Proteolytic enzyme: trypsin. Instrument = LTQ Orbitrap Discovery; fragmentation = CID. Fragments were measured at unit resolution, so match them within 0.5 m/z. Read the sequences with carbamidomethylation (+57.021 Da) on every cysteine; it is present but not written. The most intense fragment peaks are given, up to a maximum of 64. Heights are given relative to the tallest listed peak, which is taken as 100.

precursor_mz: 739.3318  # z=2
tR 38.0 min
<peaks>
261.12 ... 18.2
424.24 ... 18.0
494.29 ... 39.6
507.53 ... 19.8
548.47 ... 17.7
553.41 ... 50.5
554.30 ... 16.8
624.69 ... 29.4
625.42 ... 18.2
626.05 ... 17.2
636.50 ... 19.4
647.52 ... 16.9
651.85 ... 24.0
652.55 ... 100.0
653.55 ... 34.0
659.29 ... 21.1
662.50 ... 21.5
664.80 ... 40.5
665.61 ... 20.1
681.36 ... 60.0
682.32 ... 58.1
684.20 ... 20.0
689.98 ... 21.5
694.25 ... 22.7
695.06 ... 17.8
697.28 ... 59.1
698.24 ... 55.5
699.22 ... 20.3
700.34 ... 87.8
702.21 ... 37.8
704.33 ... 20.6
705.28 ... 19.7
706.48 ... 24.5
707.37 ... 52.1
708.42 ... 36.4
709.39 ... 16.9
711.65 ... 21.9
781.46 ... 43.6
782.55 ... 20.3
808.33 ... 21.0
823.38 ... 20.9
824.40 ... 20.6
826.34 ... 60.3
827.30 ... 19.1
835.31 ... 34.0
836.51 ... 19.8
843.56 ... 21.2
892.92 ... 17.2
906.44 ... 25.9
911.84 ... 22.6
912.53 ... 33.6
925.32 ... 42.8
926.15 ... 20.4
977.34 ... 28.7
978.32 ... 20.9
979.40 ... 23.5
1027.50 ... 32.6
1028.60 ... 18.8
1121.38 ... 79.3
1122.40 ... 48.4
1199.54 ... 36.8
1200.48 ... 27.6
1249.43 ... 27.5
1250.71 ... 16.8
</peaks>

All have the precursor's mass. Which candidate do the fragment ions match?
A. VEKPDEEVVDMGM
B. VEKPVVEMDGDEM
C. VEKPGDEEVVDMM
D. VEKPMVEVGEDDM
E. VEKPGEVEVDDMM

Select B (VEKPVVEMDGDEM). Matches among the b and y ions: 9 for A, 14 for B, 6 for C, 9 for D and 5 for E.

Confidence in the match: secure, 99%
Fragment matches:
261.12: y2-H2O
553.41: b5
554.30: b5 13C
625.42: y11(2+)
652.55: b6
653.55: b6 13C
664.80: b12(2+)
689.98: y12(2+)
697.28: y6
781.46: b7
782.55: b7 13C
826.34: y7
827.30: y7 13C
912.53: b8
925.32: y8
926.15: y8 13C
1027.50: b9
1028.60: b9 13C
1121.38: y10
1122.40: y10 13C
1199.54: b11
1200.48: b11 13C
1249.43: y11